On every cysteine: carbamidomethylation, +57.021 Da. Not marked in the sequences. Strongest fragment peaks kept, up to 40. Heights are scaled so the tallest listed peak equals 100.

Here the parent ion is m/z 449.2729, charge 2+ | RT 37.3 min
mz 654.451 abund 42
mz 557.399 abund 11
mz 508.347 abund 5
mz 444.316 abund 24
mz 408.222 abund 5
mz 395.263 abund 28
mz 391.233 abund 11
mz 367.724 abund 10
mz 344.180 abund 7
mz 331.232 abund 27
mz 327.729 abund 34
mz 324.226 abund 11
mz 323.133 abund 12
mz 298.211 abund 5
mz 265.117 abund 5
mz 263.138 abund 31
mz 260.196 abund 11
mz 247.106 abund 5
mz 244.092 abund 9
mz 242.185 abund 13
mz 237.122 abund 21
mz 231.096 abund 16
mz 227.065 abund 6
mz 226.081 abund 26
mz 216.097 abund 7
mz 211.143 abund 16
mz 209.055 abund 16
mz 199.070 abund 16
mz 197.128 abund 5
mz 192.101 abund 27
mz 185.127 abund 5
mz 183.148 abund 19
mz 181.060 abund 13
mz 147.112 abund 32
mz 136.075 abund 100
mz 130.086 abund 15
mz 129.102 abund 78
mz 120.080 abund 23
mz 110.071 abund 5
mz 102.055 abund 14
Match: ENPLIAIK, 99%
Modified residues: none | Molecular formula: C41H72N10O12 | Theoretical neutral mass: 896.5331 Da | Precursor error: -2.1 ppm | Bonds covered: 6 of 7 | Source protein: RNA-binding protein 25-like isoform X1 (LOC116309075, A0A6P8J6Q8) | Position in protein: 358-365 | Observed mass: 896.531 Da | Termini: one end was not made by the enzyme
Fragment assignments:
mz 654.451 abund 42 y6
mz 557.399 abund 11 y5
mz 508.347 abund 5 int(PLIAI)
mz 444.316 abund 24 y4
mz 408.222 abund 5 n/a
mz 395.263 abund 28 int(PLIA)
mz 391.233 abund 11 n/a
mz 367.724 abund 10 n/a
mz 344.180 abund 7 n/a
mz 331.232 abund 27 y3
mz 327.729 abund 34 y6^2+
mz 324.226 abund 11 int(PLI)
mz 323.133 abund 12 b3-H2O
mz 298.211 abund 5 int(LIA)
mz 265.117 abund 5 n/a
mz 263.138 abund 31 n/a
mz 260.196 abund 11 y2
mz 247.106 abund 5 n/a
mz 244.092 abund 9 b2
mz 242.185 abund 13 y2-H2O
mz 237.122 abund 21 n/a
mz 231.096 abund 16 n/a
mz 227.065 abund 6 b2-NH3
mz 226.081 abund 26 b2-H2O
mz 216.097 abund 7 a2
mz 211.143 abund 16 n/a
mz 209.055 abund 16 n/a
mz 199.070 abund 16 n/a
mz 197.128 abund 5 n/a
mz 192.101 abund 27 n/a
mz 185.127 abund 5 n/a
mz 183.148 abund 19 n/a
mz 181.060 abund 13 n/a
mz 147.112 abund 32 y1
mz 136.075 abund 100 n/a
mz 130.086 abund 15 y1-NH3
mz 129.102 abund 78 y1-H2O
mz 120.080 abund 23 n/a
mz 110.071 abund 5 n/a
mz 102.055 abund 14 a1

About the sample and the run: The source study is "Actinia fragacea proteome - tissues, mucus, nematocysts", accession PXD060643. This one is from Actinia fragacea. Experimental condition: extract: SDT buffer protein extract, trypsin digest. Proteins were subjected to digestion with trypsin. Spectra from Q Exactive HF, fragmentation method HCD.